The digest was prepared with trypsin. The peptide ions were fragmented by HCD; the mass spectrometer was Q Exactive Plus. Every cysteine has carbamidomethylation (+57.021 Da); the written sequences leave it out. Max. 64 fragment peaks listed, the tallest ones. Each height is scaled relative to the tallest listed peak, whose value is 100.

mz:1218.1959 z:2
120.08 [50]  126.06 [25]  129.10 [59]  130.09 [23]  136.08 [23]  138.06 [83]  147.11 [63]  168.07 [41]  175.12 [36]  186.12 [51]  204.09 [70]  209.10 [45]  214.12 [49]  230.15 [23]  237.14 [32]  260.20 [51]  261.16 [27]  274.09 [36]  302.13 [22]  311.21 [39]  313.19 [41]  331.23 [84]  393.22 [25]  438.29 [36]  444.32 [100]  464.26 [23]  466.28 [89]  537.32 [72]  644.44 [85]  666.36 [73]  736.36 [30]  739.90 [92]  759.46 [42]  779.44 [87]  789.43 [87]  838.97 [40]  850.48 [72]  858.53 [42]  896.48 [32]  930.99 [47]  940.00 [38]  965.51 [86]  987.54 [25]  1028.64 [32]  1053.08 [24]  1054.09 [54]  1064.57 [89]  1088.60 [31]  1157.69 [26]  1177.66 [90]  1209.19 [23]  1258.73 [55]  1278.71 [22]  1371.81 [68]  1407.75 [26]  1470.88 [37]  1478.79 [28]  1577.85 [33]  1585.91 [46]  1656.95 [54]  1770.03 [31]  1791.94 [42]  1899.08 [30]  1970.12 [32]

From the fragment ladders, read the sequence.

Precursor m/z = 1218.1959, charge = 2+, neutral mass = 2434.377 Da.

y ions in order from the C-terminus, measured from water plus a proton (19.018):
y1 147.11: +128.09 = K
y2 260.20: +113.09 = L/I
y3 331.23: +71.03 = A
y4 444.32: +113.09 = L/I
y6 644.44: +200.12 = maybe L/I + S, or T + V; order not shown
y7 759.46: +115.02 = D
y8 858.53: +99.07 = V
y10 1028.64: +170.11 = maybe A + V, or G + L/I; order not shown
y11 1157.69: +129.05 = E
y12 1258.73: +101.04 = T
y13 1371.81: +113.08 = L/I
y14 1470.88: +99.07 = V
y15 1585.91: +115.03 = D
y16 1656.95: +71.04 = A
y17 1770.03: +113.08 = L/I
y18 1899.08: +129.05 = E
y19 1970.12: +71.04 = A
The gap from the last y ion to the whole peptide (MH+) is 465.26, which corresponds to a gap, not read here

Stepping through the b ions from the N-terminus, beginning from a proton (1.007):
b2 230.15: +229.14 = maybe K + T; order not shown
b4 466.28: +236.13 = maybe H + V; order not shown
b5 537.32: +71.04 = A
b6 666.36: +129.04 = E
b7 779.44: +113.08 = L/I
b8 850.48: +71.04 = A
b9 965.51: +115.03 = D
b10 1064.57: +99.06 = V
b11 1177.66: +113.09 = L/I
b12 1278.71: +101.05 = T
b13 1407.75: +129.04 = E
b14 1478.79: +71.04 = A
b15 1577.85: +99.06 = V

These singly charged ions give only part of the sequence: [229.14][236.13]AELADVLTEAVVD[200.12]LALK. L = Leu or Ile.

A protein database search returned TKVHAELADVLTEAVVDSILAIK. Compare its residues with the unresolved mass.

Gap 229.14 -> TK (229.143)
Gap 236.13 -> VH (236.127)
Gap 200.12 -> SI (200.116)
Total: 2434.368 Da calculated, 2434.377 Da from the precursor.

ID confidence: very strong
Explained peaks: 147.11 [y1 +K]; 260.20 [y2 +I]; 331.23 [y3 +A]; 444.32 [y4 +L]; 644.44 [y6 +SI]; 759.46 [y7 +D]; 858.53 [y8 +V]; 1028.64 [y10 +AV]; 1157.69 [y11 +E]; 1258.73 [y12 +T]; 1371.81 [y13 +L]; 1470.88 [y14 +V]; 1585.91 [y15 +D]; 1656.95 [y16 +A]; 1770.03 [y17 +L]; 1899.08 [y18 +E]; 1970.12 [y19 +A]; 1054.09 [y20^2 +H]; 230.15 [b2 +TK]; 466.28 [b4 +VH]; 537.32 [b5 +A]; 666.36 [b6 +E]; 779.44 [b7 +L]; 850.48 [b8 +A]; 965.51 [b9 +D]; 1064.57 [b10 +V]; 1177.66 [b11 +L]; 1278.71 [b12 +T]; 1407.75 [b13 +E]; 1478.79 [b14 +A]; 739.90 [b14^2]; 1577.85 [b15 +V]; 789.43 [b15^2]; 838.97 [b16^2 +V]; 896.48 [b17^2 +D]; 940.00 [b18^2 +S]; 1053.08 [b20^2 +IL]; 1088.60 [b21^2 +A]; 129.10 [y1-H2O]; 130.09 [y1-NH3]; 311.21 [b3-H2O]; 930.99 [b18-H2O^2]; 987.54 [b19-H2O^2]; 438.29 [a4]; 1209.19 [p-H2O^2]; 209.10 [internal HA]; 237.14 [internal VH]; 302.13 [internal TEA]